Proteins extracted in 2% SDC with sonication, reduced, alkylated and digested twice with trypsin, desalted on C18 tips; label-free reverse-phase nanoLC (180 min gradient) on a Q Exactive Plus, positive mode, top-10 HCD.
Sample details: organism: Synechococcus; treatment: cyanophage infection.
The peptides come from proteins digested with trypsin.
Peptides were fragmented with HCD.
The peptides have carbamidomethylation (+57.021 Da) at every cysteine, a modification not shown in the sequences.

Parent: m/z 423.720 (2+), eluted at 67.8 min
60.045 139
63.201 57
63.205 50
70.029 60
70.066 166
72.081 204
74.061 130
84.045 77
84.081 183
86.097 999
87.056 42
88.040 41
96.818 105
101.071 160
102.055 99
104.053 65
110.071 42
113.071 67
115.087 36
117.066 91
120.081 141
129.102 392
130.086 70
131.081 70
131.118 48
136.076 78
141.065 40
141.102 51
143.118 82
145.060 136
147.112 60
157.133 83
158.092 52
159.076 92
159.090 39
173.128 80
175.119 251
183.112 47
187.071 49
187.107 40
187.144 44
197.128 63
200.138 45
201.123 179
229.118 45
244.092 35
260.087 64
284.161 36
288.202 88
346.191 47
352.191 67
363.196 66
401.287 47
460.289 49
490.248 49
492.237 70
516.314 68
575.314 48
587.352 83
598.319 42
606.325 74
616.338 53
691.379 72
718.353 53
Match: SGDADLLR (0.99)
Mods: none | Chemical formula: C34H59N11O14 | Theoretical neutral mass: 845.4243 Da | Bond coverage: 6 of 7 | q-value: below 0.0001 | Neutral mass: 845.425 Da
Fragment annotation:
175.12	y1
288.20	y2
401.29	y3
516.31	y4
587.35	y5
145.06	b2
260.09	b3
158.09	y1-NH3
60.05	a1
117.07	a2
244.09	int(GDA)
86.10	imm L/I
88.04	imm D